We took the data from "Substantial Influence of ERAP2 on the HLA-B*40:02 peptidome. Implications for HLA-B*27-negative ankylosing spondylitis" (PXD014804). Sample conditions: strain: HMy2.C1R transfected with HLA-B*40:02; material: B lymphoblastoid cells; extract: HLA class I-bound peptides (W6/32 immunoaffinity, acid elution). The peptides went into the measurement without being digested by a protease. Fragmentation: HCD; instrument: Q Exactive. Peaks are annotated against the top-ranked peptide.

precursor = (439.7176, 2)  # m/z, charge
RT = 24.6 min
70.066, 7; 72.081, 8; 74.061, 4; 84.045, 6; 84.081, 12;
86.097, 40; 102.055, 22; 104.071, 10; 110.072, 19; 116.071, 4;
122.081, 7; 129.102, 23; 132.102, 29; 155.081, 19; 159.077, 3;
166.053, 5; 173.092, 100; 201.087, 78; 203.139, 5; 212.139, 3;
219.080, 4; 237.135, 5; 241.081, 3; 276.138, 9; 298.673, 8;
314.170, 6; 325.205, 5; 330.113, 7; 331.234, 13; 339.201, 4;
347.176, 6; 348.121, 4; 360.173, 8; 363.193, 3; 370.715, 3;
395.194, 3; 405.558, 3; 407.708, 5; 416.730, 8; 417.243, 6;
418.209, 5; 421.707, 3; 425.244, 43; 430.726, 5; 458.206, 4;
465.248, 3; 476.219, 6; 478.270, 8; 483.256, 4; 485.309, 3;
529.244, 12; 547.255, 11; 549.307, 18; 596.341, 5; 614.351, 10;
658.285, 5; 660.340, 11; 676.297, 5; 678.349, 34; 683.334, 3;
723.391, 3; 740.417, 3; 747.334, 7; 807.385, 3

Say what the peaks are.
imm E-H2O 84.05 | imm K-NH3 84.08 | imm L/I 86.10 | imm E 102.06 | y1 132.10 | a2 173.09 | b2 201.09 | y2 203.14 | int. AM[Oxidation] 219.08 | int. M[Oxidation]K 276.14 | int. EAM[Oxidation]-H2O 330.11 | y3 331.23 | int. AM[Oxidation]K 347.18 | int. EAM[Oxidation] 348.12 | y7-H2O^2 395.19 | int. AM[Oxidation]KA 418.21 | int. EAM[Oxidation]K 476.22 | y4 478.27 | y5-CH4SO 485.31 | y5 549.31 | y6-CH4SO 614.35 | b6-H2O 658.29 | y6-H2O 660.34 | b6 676.30 | y6 678.35 | b7-CH4SO 683.33 | b7 747.33 | y7 807.39

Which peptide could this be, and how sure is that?
AEEAM[Oxidation]KAL 0.99